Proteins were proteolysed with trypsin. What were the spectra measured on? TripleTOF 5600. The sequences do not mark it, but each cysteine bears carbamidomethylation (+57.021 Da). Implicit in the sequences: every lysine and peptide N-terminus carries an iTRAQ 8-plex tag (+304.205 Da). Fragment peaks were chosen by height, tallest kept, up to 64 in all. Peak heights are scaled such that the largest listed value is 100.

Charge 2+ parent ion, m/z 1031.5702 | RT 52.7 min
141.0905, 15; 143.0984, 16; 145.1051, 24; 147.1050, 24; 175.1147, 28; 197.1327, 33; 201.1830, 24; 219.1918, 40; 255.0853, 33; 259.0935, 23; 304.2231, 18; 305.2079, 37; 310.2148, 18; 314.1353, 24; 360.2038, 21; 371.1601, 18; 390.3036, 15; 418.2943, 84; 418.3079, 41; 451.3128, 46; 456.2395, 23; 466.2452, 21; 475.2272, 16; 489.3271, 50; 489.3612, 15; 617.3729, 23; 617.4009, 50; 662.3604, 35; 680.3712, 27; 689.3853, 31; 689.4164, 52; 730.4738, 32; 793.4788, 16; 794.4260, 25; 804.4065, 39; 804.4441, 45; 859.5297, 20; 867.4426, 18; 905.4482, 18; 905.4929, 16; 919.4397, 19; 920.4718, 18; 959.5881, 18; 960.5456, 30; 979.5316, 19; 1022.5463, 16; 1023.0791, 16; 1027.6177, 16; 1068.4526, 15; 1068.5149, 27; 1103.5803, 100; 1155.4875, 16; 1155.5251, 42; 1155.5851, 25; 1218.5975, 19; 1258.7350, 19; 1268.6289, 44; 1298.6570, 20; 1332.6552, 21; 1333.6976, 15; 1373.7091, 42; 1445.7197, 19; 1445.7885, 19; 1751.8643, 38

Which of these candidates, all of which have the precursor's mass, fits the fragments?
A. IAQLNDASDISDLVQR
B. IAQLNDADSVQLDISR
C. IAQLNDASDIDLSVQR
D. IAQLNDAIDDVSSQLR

D
Ion types: b and y; matched: 8 for A, 8 for B, 8 for C and 12 for D.

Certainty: 99%
Peak annotations: a1 at 390.3036, b1 at 418.2943, b2 at 489.3271, b3 at 617.4009, y6 at 689.3853, b4 at 730.4738, y7 at 804.4065, y8 at 919.4397, precursor-H2O++ at 1022.5463, y10 at 1103.5803, y11 at 1218.5975, y12 at 1332.6552, b10 at 1373.7091, y13 at 1445.7197